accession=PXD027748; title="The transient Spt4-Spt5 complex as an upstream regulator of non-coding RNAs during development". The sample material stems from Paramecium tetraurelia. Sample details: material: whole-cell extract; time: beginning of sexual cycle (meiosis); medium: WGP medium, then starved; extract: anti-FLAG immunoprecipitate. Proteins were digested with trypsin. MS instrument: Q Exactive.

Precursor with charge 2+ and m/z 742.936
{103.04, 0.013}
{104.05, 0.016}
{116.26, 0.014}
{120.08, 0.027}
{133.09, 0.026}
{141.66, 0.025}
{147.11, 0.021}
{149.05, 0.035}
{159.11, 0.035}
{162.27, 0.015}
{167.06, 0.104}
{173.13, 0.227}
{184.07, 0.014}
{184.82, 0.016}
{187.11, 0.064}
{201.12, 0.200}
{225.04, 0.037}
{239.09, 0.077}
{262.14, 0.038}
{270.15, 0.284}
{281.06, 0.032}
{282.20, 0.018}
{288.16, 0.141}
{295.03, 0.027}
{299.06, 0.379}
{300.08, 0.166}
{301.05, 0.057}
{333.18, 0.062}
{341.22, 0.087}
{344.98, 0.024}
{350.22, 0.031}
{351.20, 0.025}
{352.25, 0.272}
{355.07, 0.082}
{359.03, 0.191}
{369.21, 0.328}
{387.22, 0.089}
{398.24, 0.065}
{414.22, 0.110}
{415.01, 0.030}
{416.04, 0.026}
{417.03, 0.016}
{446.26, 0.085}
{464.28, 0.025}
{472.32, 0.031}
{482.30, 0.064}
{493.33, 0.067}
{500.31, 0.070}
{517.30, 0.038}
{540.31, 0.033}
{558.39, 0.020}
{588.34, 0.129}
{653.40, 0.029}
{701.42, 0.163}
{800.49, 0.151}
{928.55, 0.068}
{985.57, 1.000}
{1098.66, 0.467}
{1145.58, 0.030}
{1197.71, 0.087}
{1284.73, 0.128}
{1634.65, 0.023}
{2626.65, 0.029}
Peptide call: SLSVLGQVIAALADK (confidence 99%)
PTMs: none | Theoretical neutral mass: 1483.8610 Da | Bonds covered: 13 of 14 | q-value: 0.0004 | Residues whose order the peaks leave open: S1-L2
Fragment assignments: 147.11 [y1], 262.14 [y2], 333.18 [y3], 446.26 [y4], 517.30 [y5], 588.34 [y6], 701.42 [y7], 800.49 [y8], 928.55 [y9], 985.57 [y10], 1098.66 [y11], 1197.71 [y12], 201.12 [b2], 288.16 [b3], 387.22 [b4], 500.31 [b5], 270.15 [b3-H2O], 369.21 [b4-H2O], 482.30 [b5-H2O], 173.13 [a2], 472.32 [a5], 159.11 [int SV-CO], 187.11 [int SV], 341.22 [int QVI], 398.24 [int VLGQ]